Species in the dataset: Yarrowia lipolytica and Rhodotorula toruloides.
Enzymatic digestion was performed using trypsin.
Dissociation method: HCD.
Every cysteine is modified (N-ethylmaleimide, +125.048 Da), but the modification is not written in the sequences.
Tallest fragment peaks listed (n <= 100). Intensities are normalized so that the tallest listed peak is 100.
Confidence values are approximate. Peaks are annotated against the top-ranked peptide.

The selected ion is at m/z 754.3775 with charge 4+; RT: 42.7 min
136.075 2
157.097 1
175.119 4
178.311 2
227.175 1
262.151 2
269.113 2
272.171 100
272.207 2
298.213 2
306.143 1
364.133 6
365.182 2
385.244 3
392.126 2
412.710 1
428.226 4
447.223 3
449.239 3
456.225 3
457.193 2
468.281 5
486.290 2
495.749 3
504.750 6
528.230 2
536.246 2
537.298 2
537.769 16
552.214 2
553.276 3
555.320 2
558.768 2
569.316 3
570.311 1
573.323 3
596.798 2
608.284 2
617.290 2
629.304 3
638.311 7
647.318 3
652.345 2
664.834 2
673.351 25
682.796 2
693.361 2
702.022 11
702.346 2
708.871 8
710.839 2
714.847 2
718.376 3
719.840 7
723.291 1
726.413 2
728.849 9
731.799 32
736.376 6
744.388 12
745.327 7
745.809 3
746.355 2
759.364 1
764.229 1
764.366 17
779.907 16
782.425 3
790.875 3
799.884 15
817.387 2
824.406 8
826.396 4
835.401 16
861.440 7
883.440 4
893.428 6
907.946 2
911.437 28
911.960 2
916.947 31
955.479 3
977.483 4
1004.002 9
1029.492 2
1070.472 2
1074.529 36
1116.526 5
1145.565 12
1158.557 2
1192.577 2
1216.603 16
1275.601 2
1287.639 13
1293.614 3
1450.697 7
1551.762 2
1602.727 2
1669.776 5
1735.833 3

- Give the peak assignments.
  175.119 → y1
272.171 → y2
652.345 → y6
673.351 → y13++
449.239 → y13+++
708.871 → y14++
744.388 → y15++
779.907 → y16++
861.440 → y17++
911.960 → y18++
955.479 → y19++
1004.002 → y20++
702.022 → y21+++
428.226 → b4
693.361 → b7
824.406 → b8
412.710 → b8++
911.437 → b9
456.225 → b9++
504.750 → b10++
553.276 → b11++
1192.577 → b12
596.798 → b12++
1293.614 → b13
647.318 → b13++
728.849 → b14++
764.366 → b15++
799.884 → b16++
1669.776 → b17
835.401 → b17++
664.834 → y13-NH3++
893.428 → b9-H2O
447.223 → b9-H2O++
495.749 → b10-H2O++
1275.601 → b13-H2O
638.311 → b13-H2O++
719.840 → b14-H2O++
790.875 → b16-H2O++
826.396 → b17-H2O++
157.097 → a2
883.440 → a9
306.143 → int YAA
617.290 → int PPSTYA
136.075 → imm. Y

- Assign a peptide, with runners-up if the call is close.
  SPSRPPAMSPPSTYAAAPPGTGQRPPADPR
Confidence in the match: secure
Could also be: none

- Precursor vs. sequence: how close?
  The computed m/z is 754.3780; the error is therefore -0.6 ppm.